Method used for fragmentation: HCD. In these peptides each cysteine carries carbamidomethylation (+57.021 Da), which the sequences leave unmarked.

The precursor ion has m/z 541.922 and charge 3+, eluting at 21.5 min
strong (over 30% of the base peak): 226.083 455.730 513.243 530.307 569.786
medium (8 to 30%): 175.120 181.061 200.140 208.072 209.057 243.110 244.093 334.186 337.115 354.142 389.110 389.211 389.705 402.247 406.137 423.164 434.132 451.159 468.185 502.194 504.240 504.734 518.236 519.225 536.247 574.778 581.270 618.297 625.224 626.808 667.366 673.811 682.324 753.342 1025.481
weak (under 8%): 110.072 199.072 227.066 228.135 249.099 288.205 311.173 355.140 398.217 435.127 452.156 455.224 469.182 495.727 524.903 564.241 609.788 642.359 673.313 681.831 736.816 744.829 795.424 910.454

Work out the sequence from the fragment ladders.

Taking the precursor at m/z 541.922 with its charge of 3+, we get a neutral mass of 1622.744 Da.

y-ion series, C-terminus onward, starting at 19.018 (water plus a proton):
y1 175.120: +156.102 = R
y2 288.205: +113.085 = L/I
y3 402.247: +114.042 = N
y4 530.307: +128.060 = Q
y5 667.366: +137.059 = H
y6 795.424: +128.058 = Q
y7 910.454: +115.030 = D
y8 1025.481: +115.027 = D
MH+ minus the last y ion: 598.27 = a stretch that the mass alone does not identify

These steps get as far as (598.27 Da)DDQHQNLR, leaving the gaps open. Each L may be isoleucine.

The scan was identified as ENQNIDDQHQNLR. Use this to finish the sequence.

- ENQNI: calculated 598.271, observed 598.27
Total: 1622.740 Da calculated, 1622.744 Da from the precursor.

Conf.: 99%
Annotated peaks: 513.243 y8^2+, 226.083 b2-H2O, 569.786 y9^2+, 530.307 y4, 455.730 y7^2+, 682.324 y11-NH3^2+, 354.142 b3-H2O, 626.808 y10^2+, 468.185 b4-H2O, 667.366 y5, 402.247 y3, 389.705 y6-NH3^2+, 581.270 b5-H2O, 243.110 NQ internal, 175.120 y1, 504.734 y8-NH3^2+, 504.240 y8-H2O^2+, 618.297 y10-NH3^2+, 200.140 NI-CO internal, 1025.481 y8, 334.186 y5^2+, 244.093 b2, 536.247 parent-NH3^3+, 288.205 y2, 795.424 y6, 398.217 y6^2+, 227.066 b2-NH3, 110.072 immonium H, 681.831 y11-H2O^2+, 910.454 y7, 228.135 NI internal